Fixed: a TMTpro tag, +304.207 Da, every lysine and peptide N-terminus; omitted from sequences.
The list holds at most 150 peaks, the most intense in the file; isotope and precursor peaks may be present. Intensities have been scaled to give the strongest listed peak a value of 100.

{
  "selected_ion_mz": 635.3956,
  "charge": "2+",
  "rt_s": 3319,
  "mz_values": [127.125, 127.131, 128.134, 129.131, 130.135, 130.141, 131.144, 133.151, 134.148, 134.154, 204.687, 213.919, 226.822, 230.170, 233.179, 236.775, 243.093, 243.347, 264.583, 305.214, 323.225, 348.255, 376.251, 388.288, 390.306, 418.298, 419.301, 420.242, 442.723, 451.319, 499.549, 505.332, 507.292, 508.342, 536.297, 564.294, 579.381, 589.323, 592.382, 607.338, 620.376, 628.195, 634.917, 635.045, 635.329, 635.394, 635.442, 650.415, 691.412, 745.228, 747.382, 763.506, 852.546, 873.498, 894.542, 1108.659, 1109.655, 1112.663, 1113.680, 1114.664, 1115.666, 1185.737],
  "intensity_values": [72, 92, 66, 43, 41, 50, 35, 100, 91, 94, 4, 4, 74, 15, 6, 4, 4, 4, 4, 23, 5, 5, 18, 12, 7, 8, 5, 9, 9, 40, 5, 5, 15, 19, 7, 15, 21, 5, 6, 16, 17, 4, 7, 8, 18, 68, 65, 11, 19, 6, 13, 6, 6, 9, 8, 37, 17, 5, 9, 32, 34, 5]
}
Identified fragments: 133.151 reporter; 134.154 reporter; 127.131 reporter; 134.148 reporter; 127.125 reporter; 635.394 parent^2; 128.134 reporter; 130.141 reporter; 129.131 reporter; 130.135 reporter; 451.319 y1; 131.144 reporter; 305.214 intact tag; 579.381 y3; 508.342 y2; 691.412 b4; 376.251 b1; 620.376 b3; 507.292 b2; 650.415 y4; 894.542 y6; 592.382 a3; 763.506 y5; 348.255 a1
Leading candidate: AMLAAGK
Confidence: very high
Molecular formula: C44[13C]14H102N10[15N]4O14S; Bond coverage: 6 of 6; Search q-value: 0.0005; Protein: Uncharacterized protein (Bd2425, Q6MKG9); Neutral mass: 1268.777 Da; Residues whose order the peaks leave open: none

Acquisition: The sample under study is from Bdellovibrio bacteriovorus HD100. The sample: strain: HD100 and K-12 MG1655; material: cell pellet; genotype: wild type; medium: Ca/HEPES buffer. Peptides were produced with trypsin as the protease. Acquisition was done on Orbitrap Fusion Lumos.